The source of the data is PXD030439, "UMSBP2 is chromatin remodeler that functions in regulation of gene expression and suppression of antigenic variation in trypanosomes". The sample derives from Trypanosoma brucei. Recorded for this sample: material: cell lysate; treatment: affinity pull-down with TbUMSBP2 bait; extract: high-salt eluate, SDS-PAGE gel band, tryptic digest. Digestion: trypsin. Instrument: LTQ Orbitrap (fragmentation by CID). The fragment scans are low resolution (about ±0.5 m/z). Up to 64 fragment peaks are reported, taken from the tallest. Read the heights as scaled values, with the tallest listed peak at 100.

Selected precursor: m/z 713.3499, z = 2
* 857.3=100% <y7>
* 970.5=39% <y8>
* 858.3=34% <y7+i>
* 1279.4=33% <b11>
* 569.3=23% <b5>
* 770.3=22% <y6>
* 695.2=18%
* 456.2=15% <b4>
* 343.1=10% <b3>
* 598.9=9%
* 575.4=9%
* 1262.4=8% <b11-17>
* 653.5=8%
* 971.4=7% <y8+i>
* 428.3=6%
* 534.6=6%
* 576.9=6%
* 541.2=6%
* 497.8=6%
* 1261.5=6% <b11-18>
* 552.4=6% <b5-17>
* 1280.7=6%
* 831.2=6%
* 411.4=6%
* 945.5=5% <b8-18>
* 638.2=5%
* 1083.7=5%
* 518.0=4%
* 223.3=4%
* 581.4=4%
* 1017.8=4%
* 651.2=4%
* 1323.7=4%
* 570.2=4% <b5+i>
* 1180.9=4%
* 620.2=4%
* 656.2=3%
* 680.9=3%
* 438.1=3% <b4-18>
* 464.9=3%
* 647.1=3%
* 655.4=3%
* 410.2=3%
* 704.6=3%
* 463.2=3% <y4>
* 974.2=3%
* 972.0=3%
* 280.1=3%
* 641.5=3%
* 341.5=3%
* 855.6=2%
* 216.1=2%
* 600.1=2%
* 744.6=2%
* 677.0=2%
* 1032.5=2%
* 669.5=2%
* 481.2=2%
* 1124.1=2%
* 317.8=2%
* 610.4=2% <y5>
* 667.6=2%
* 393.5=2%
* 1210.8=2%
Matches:
#1 LDNLISC[Carbamidomethyl]FC[Carbamidomethyl]GVK, 99%
Formula: C61H100N16O19S2
Calculated mass: 1424.6792 Da
Precursor error: +4.2 ppm
Bonds covered: 7 of 11
Protein match: aspartyl aminopeptidase (Tb03.3K10.500, Q57V45)
Residues: 248-259
Precursor neutral mass: 1424.685 Da